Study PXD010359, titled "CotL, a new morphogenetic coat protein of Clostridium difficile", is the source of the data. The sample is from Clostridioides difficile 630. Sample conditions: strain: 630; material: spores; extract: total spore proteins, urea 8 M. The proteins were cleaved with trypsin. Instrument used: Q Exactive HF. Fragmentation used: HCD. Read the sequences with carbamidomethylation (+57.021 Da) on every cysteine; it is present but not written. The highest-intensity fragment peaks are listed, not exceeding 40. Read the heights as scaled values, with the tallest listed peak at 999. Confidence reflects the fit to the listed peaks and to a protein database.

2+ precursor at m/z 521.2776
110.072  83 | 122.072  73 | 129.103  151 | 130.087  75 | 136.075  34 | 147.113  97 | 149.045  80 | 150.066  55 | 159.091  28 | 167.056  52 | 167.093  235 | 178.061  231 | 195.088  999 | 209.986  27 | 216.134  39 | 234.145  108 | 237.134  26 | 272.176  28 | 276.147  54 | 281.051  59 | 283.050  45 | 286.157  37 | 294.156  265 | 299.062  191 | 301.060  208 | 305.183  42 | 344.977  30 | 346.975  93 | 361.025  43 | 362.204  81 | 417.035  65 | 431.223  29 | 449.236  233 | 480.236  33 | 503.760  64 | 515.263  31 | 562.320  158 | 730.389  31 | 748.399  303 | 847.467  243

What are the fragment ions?
147.113 is y1+ | 234.145 is y2+ | 305.183 is y3+ | 362.204 is y4+ | 449.236 is y5+ | 562.320 is y6+ | 748.399 is y7+ | 847.467 is y8+ | 195.088 is b2+ | 294.156 is b3+ | 480.236 is b4+ | 129.103 is y1-H2O+ | 130.087 is y1-NH3+ | 216.134 is y2-H2O+ | 431.223 is y5-H2O+ | 730.389 is y7-H2O+ | 276.147 is b3-H2O+ | 167.093 is a2+ | 237.134 is int. HV | 286.157 is int. VW | 110.072 is imm H | 159.091 is imm W

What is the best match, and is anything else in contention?
GHVWLSGASK
Confidence: 99%
Alternatives: nothing close

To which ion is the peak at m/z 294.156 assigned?
The ion at m/z 294.156 is b3+, corresponding to the first 3 residues (GHV), charge 1+.

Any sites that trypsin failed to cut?
No site was missed.